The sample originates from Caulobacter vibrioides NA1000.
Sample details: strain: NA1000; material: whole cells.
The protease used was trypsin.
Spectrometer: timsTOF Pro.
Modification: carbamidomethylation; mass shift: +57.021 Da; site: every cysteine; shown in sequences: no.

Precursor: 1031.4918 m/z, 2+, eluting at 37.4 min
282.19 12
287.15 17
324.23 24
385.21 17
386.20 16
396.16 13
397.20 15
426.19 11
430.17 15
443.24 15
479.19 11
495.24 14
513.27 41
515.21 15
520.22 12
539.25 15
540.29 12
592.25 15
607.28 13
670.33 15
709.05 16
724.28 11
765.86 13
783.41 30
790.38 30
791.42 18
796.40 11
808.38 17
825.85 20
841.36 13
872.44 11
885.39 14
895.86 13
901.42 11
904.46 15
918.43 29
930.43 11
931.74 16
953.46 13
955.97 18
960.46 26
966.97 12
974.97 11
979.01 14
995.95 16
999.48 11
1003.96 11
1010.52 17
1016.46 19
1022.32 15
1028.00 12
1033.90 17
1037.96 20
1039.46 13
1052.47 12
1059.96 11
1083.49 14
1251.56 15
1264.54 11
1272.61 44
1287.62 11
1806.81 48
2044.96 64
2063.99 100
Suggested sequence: AALEGANYQDVM(+15.99)IMSYAAK (99%)
Modifications: oxidation on M12
Monoisotopic mass: 2060.9547 Da
Precursor mass error: +6.9 ppm
Share of listed intensity explained: 26%
Protein match: Delta-aminolevulinic acid dehydratase (CCNA_01409, A0A0H3C809)
Residues: 184-202
Neutral mass: 2060.969 Da
Annotated peaks:
1806.81 y16
1272.61 y11
513.27 b6
790.38 b8
783.41 y7
918.43 b9
960.46 y17^2
385.21 b4
995.95 y18^2
670.33 y6
930.43 y8